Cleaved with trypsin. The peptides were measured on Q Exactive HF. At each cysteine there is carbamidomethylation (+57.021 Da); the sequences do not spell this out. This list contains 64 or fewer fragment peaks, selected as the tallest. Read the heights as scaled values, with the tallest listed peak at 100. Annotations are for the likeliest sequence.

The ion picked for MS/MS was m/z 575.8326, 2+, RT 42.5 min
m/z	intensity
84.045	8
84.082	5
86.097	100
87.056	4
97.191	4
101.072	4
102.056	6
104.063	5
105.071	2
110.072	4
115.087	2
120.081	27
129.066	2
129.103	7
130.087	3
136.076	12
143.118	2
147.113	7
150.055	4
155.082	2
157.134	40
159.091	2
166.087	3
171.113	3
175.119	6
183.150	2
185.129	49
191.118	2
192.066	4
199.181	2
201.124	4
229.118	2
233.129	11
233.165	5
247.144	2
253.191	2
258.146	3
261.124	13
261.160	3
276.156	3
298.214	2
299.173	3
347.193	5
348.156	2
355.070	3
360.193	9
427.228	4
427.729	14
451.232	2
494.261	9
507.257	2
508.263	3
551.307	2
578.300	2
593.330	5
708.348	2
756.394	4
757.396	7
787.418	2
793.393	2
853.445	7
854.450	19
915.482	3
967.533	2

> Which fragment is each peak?
immonium E-H2O at 84.045, immonium K-NH3 at 84.082, immonium L/I at 86.097, immonium E at 102.056, immonium F at 120.081, y1-H2O at 129.103, y1-NH3 at 130.087, immonium Y at 136.076, y1 at 147.113, a2 at 157.134, b2 at 185.129, int(PY-CO) at 233.129, int(VF) at 247.144, y2-H2O at 258.146, int(PY) at 261.124, y2 at 276.156, b3 at 298.214, y3 at 347.193, int(FAE) at 348.156, int(PYV) at 360.193, y7 2+ at 427.228, y4 at 494.261, int(PYVF) at 507.257, int(PYVFA) at 578.300, y5 at 593.330, y6 at 756.394, y7 at 853.445

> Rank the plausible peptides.
#1 ALLPYVFAEK (very strong, 99%)

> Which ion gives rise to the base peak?
m/z 86.097 is immonium L/I: the immonium ion of leucine or isoleucine.

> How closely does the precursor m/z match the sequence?
Error in ppm: +6.3 (calculated m/z 575.8290).

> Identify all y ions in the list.
y1, y2, y3, y4, y5, y6 and y7.

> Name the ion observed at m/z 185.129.
Ion: b2. m/z: 185.129. Corresponds to the first 2 residues (AL), charge 1+.